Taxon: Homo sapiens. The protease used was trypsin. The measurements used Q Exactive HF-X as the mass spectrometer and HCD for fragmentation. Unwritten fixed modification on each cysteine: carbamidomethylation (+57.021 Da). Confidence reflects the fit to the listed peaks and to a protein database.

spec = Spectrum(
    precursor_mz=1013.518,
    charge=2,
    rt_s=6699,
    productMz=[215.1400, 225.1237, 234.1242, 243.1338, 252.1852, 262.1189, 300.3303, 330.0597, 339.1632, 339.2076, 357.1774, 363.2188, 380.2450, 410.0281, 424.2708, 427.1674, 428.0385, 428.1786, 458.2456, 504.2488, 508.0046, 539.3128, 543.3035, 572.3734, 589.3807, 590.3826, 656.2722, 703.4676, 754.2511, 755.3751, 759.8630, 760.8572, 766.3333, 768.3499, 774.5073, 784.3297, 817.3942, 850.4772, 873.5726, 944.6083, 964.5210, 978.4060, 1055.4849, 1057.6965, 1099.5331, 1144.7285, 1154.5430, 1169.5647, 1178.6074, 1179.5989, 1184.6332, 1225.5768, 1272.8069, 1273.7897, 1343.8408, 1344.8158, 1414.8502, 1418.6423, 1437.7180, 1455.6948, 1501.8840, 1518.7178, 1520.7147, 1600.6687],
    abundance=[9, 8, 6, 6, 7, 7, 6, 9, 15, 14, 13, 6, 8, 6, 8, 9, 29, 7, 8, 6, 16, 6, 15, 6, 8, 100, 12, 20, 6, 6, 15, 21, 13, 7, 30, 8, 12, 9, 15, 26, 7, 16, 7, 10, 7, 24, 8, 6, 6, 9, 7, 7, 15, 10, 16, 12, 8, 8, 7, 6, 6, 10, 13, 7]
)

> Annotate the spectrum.
m/z 252.1852: y2 +TK[+4.0251]
m/z 380.2450: y3 +Q
m/z 590.3826: y5 +PL
m/z 703.4676: y6 +L
m/z 774.5073: y7 +A
m/z 873.5726: y8 +V
m/z 944.6083: y9 +A
m/z 1057.6965: y10 +L
m/z 1144.7285: y11 +S
m/z 1343.8408: y13 +AQ
m/z 1414.8502: y14 +A
m/z 1501.8840: y15 +S
m/z 754.2511: b7
m/z 363.2188: y3-NH3
m/z 572.3734: y5-H2O
m/z 850.4772: y17-H3PO4^2
m/z 427.1674: b4-H3PO4
m/z 656.2722: b7-H3PO4
m/z 784.3297: b8-H3PO4
m/z 1055.4849: b11-H3PO4
m/z 1154.5430: b12-H3PO4
m/z 1225.5768: b13-H3PO4
m/z 1418.6423: b14-H2O
m/z 964.5210: parent-H3PO4^2

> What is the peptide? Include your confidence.
MPS[+79.9663]ESAAQSLAVALPLQTK[+4.0251] - 0.90; or MPSES[+79.9663]AAQSLAVALPLQTK[+4.0251] - 0.10
Localization is not certain.

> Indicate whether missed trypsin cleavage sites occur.
No missed cleavages.

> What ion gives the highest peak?
The peak at m/z 590.3826 is the ion y5, which here means the last 5 residues (PLQTK), charge 1+.